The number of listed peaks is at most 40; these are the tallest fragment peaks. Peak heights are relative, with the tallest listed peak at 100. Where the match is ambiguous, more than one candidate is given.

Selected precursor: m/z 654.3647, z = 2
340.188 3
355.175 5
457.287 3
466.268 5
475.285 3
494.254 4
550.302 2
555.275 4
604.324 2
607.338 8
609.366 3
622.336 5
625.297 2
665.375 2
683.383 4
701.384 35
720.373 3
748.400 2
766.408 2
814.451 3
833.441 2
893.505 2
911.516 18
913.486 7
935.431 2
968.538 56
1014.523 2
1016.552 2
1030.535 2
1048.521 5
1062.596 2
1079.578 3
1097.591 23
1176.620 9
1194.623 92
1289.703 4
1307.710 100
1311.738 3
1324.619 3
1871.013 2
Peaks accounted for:
mz,ion
475.285,y5
604.324,y6
701.384,y7
814.451,y8
911.516,y9
968.538,y10
1097.591,y11
1194.623,y12
340.188,b3
494.254,b5
607.338,b6
833.441,b8
1048.521,b11
683.383,y7-H2O
893.505,y9-H2O
1079.578,y11-H2O
1176.620,y12-H2O
1030.535,b11-H2O
1307.710,precursor
555.275,int. PEGASL
Assignment: LPEGPLPEGASLK
Estimated probability: 0.99
Theoretical neutral mass: 1306.7133 Da; Matched intensity: 87%; Bond coverage: 9 of 12; Protein match: Protein AHNAK2 (AHNAK2, Q8IVF2); Protein's organism: Homo sapiens; Neutral mass: 1306.715 Da; Order not fixed by the main ion series: G9-S11, L12-K13

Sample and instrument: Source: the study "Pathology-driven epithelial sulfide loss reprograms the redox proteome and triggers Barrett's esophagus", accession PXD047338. Origin (species): Homo sapiens. The protease here was trypsin. The instrument was timsTOF Pro 2.